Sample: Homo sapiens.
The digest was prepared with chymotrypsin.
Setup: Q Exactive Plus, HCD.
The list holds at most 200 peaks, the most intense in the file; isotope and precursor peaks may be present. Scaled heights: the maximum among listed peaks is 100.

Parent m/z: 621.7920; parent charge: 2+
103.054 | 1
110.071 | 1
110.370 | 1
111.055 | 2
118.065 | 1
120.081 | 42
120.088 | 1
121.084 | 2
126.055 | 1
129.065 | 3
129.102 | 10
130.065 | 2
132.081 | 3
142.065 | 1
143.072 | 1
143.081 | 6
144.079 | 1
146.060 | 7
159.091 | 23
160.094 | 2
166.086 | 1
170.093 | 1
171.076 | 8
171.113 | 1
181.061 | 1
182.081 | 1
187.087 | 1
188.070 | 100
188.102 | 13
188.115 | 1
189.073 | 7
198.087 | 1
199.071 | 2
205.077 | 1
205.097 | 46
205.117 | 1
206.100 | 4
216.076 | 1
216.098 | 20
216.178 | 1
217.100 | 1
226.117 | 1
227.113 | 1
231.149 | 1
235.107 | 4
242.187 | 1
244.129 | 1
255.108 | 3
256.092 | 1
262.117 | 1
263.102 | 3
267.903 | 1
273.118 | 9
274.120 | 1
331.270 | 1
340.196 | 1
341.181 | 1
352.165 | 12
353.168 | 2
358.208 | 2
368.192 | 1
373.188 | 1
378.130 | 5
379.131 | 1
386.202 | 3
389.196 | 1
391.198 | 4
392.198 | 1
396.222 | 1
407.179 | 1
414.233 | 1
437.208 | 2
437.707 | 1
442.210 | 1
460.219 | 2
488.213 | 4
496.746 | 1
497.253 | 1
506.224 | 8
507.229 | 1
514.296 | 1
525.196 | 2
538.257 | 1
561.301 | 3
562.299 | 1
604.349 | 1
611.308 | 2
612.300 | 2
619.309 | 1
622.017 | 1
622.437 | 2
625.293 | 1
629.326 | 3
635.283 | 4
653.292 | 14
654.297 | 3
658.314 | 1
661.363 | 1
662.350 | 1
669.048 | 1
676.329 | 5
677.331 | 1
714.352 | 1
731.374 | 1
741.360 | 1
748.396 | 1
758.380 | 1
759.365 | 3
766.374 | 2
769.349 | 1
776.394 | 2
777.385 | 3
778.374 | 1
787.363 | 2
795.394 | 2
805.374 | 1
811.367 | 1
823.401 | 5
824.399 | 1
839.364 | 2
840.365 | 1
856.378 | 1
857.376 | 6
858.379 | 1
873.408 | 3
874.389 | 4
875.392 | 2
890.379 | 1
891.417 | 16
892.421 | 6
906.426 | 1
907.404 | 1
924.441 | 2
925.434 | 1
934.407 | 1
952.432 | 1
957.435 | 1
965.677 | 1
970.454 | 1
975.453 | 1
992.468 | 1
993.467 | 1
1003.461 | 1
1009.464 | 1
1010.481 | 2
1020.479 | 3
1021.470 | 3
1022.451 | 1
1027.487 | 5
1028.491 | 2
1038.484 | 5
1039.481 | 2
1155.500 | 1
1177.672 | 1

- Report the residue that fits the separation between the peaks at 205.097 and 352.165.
  A gap of 147.068 fits phenylalanine (F), residue mass 147.068.

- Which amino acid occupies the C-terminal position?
  Tryptophan, W.

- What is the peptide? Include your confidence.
  NTGIKDFDFW [0.99]

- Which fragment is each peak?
  205.097 y1
120.081 imm F
159.091 imm W
216.098 b2
891.417 b8
188.102 a2
352.165 y2
273.118 b3
506.224 int KDFD
857.376 y6
892.421 b8 13C
1038.484 b9
378.130 int DFD
1027.487 y8
874.389 b8-NH3
235.107 int DF-CO
206.100 y1 13C
391.198 int KDF
386.202 b4
873.408 b8-H2O
255.108 b3-H2O
263.102 int DF
1020.479 b9-H2O
629.326 b6
1021.470 b9-NH3
759.365 b7-NH3
1028.491 y8 13C
776.394 b7
358.208 a4
525.196 int DFDF
437.208 b8-H2O 2+
1039.481 b9 13C
121.084 imm F 13C
611.308 b6-H2O
160.094 imm W 13C
839.364 y6-H2O
199.071 b2-NH3
353.168 y2 13C
875.392 b8-NH3 13C
612.300 b6-NH3
858.379 y6 13C
244.129 int KD
758.380 b7-H2O
414.233 int GIKD
242.187 int IK
187.087 y1-H2O
217.100 b2 13C
198.087 b2-H2O
256.092 b3-NH3
514.296 b5
437.707 b8-H2O 2+ 13C
840.365 y6-H2O 13C
368.192 b4-H2O
274.120 b3 13C
392.198 int KDF 13C
748.396 a7
171.113 int GI
379.131 int DFD 13C
507.229 int KDFD 13C

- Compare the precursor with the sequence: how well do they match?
  Error -1.8 ppm vs. calculated m/z 621.7931.

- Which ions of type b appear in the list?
  b2, b3, b4, b5, b6, b7, b8 and b9.

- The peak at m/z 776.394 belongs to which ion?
  For m/z 776.394, the assignment is b7: the first 7 residues (NTGIKDF), charge 1+.

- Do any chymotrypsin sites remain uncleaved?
  The missed-cleavage count is 2, with no cut after F7 and F9.